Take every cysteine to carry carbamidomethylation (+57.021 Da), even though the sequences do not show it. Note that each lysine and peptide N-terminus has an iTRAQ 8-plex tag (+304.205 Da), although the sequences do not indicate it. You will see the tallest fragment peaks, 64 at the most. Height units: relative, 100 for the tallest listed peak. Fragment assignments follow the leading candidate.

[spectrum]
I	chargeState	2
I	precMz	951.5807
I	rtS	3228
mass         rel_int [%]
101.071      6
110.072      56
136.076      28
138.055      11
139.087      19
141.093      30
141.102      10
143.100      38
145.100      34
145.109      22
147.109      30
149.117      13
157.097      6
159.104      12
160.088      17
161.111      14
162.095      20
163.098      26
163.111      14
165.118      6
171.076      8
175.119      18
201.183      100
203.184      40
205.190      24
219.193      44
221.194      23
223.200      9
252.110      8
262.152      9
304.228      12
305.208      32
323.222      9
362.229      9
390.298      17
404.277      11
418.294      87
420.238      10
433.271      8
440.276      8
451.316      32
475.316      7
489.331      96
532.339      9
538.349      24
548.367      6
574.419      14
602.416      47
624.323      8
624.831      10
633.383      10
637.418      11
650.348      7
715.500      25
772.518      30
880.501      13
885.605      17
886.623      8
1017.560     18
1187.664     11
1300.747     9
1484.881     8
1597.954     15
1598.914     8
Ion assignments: {"imm H": 110.072, "a1": 390.298, "b1": 418.294, "y1": 451.316, "b2": 489.331, "y2": 538.349, "a3": 574.419, "b3": 602.416, "b9^2": 633.383, "y3": 637.418, "b4": 715.500, "b5": 772.518, "y5": 880.501, "b6": 885.605, "y6": 1017.560, "y8": 1187.664, "y9": 1300.747, "y11": 1484.881}
What it could be:
  LAILGIHNEVSK: 99%
Calculated mass: 1901.1560 Da | Mass error: -4.8 ppm | Bond coverage: 10 of 11 | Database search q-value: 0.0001 | Protein match: Alpha-actinin-1 (ACTN1, P12814) | Protein positions: 566-577 | Organism: Homo sapiens

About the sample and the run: Species of origin: Homo sapiens. Tissue ground in liquid nitrogen, extracted in SDS/DTT/Tris buffer at 95 °C with sonication, tryptic digestion, iTRAQ labelling, LC-MS/MS on a Q Exactive. Sample details: material: uterosacral ligament connective tissue. Cleavage enzyme: trypsin. MS used: Q Exactive.